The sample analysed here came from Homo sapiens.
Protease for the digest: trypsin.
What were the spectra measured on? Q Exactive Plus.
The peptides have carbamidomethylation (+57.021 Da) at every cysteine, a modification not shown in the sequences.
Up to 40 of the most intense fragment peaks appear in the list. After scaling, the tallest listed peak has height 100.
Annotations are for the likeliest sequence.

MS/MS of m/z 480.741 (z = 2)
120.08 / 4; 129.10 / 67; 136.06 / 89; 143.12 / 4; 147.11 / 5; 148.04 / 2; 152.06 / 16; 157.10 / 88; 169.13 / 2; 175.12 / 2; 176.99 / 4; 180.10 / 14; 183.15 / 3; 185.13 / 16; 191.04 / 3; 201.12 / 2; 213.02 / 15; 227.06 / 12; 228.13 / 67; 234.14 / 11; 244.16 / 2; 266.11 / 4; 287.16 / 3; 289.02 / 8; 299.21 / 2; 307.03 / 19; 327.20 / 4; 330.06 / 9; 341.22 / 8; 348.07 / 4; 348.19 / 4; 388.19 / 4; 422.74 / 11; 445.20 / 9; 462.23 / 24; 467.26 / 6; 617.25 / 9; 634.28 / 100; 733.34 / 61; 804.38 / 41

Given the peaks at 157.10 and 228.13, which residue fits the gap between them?
gap=71.03; residue=alanine (A); residue mass=71.04

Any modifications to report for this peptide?
Yes, namely carbamylation on the N-terminus.

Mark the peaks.
147.11 is y1 | 234.14 is y2 | 348.19 is y3 | 462.23 is y4 | 634.28 is y6 | 733.34 is y7 | 804.38 is y8 | 157.10 is b1 | 228.13 is b2 | 327.20 is b3 | 445.20 is y4-NH3 | 617.25 is y6-NH3 | 129.10 is a1 | 299.21 is a3

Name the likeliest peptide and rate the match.
1. [Carbamyl]-LAVGDNNSK (prob. 90%)

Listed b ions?
b1, b2 and b3.